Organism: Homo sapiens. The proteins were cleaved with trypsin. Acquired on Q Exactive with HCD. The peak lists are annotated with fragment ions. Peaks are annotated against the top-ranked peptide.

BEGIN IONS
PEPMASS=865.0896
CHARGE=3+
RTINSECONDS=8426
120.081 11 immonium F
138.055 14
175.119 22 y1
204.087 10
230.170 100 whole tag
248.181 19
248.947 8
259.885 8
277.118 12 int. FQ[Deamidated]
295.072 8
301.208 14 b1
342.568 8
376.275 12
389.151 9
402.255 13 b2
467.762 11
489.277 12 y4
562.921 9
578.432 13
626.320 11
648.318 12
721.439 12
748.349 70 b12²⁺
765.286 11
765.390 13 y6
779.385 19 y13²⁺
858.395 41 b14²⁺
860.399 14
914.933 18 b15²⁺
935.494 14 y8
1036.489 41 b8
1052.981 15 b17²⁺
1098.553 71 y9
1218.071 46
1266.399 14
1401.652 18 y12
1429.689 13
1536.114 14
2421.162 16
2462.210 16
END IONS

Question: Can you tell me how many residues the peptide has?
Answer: It has 21 residues.

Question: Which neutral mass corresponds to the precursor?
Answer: By the relation M = (m/z − 1.00728) × 3, M is 2592.247 Da.

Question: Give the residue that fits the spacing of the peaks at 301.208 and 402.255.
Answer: Between the peaks lies a gap of 101.047, matching threonine (T), for which the residue mass is 101.048.

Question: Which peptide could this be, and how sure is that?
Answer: [TMT6plex]-ATNYNAGDRSTDYGIFQ[Deamidated]INSR
Posterior probability: 98%

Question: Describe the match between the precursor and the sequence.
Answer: The calculated value is m/z 865.0875, and the resulting error is +2.4 ppm.

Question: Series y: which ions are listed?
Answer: y1, y4, y6, y8, y9, y12 and y13.

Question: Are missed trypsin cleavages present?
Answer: 1, located after R9.